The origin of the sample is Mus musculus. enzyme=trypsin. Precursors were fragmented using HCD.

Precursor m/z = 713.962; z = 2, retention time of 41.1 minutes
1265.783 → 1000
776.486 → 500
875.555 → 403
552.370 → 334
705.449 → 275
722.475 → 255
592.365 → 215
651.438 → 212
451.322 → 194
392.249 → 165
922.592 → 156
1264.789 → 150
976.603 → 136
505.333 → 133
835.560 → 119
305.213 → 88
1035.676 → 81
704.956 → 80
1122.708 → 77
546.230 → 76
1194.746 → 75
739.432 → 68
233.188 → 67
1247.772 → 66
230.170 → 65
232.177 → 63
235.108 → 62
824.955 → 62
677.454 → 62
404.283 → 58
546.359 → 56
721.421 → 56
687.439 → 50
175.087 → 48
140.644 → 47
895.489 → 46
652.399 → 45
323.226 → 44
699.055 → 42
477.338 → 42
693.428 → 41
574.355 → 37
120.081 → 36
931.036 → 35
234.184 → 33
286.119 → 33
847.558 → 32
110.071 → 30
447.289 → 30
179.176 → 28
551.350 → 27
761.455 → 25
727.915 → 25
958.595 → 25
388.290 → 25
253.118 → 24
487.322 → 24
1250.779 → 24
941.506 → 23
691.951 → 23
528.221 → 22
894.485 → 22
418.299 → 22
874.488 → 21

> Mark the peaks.
305.213  intact tag
392.249  b_1
451.322  y_1
477.338  a_2
487.322  b_2-H2O
505.333  b_2
552.370  y_2
574.355  b_3-H2O
592.365  b_3
651.438  y_3
677.454  a_4
687.439  b_4-H2O
704.956  parent-H2O^2
705.449  b_4
722.475  y_4
776.486  b_5
835.560  y_5
847.558  a_6
875.555  b_6
922.592  y_6
958.595  b_7-H2O
976.603  b_7
1035.676  y_7

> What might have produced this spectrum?
1. (tmtpro)-SLSLAVTK(tmtpro) 0.99

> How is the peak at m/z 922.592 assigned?
m/z 922.592, ion y_6, the last 6 residues (SLAVTK), charge 1+.

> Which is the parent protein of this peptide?
Homogentisate 1,2-dioxygenase (Hgd, O09173), residues 403 to 410.

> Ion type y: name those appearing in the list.
y1, y2, y3, y4, y5, y6 and y7.

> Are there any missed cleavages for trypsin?
Zero missed sites.